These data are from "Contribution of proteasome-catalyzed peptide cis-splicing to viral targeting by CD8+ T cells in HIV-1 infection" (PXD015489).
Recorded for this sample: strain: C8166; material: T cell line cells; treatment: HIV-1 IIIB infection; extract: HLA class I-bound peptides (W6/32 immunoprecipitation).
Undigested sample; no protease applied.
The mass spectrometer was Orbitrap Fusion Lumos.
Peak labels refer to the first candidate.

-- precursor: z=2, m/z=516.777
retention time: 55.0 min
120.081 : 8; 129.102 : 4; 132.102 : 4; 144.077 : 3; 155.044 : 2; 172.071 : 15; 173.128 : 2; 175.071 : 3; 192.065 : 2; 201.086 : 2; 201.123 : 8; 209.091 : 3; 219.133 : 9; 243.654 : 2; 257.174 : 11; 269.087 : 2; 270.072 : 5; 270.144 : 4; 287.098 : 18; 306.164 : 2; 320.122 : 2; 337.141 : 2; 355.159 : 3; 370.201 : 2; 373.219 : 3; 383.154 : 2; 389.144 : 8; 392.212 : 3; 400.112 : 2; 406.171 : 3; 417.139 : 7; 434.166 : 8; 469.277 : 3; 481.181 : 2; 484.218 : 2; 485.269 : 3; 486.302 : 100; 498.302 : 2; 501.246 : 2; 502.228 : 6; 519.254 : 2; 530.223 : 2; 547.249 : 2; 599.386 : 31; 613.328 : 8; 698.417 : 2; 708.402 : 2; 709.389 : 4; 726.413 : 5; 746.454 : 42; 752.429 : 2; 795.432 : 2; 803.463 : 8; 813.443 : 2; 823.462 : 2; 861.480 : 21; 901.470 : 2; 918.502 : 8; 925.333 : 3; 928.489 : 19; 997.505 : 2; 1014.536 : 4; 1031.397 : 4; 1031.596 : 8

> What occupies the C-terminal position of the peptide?
L/I (leucine or isoleucine).

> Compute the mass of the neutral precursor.
In daltons, 1031.539, from (m/z − 1.00728) × 2.

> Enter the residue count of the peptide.
The peptide is 9 residues long.

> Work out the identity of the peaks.
y1 +L = 132.102, y4 +PTR = 486.302, y4 2+ = 243.654, y5 +L = 599.386, y6 +F = 746.454, y7 +D = 861.480, y8 +G = 918.502, b2 +NG = 172.071, b3 +D = 287.098, b4 +F = 434.166, b5 +L = 547.249, y4-NH3 = 469.277, b2-NH3 = 155.044, b3-H2O = 269.087, b3-NH3 = 270.072, b4-NH3 = 417.139, b5-NH3 = 530.223, a2 = 144.077, a4 = 406.171, a5 = 519.254, internal-GDF = 320.122, imm(F) = 120.081

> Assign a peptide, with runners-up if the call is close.
NGDFLPTRL (almost certain, 99%)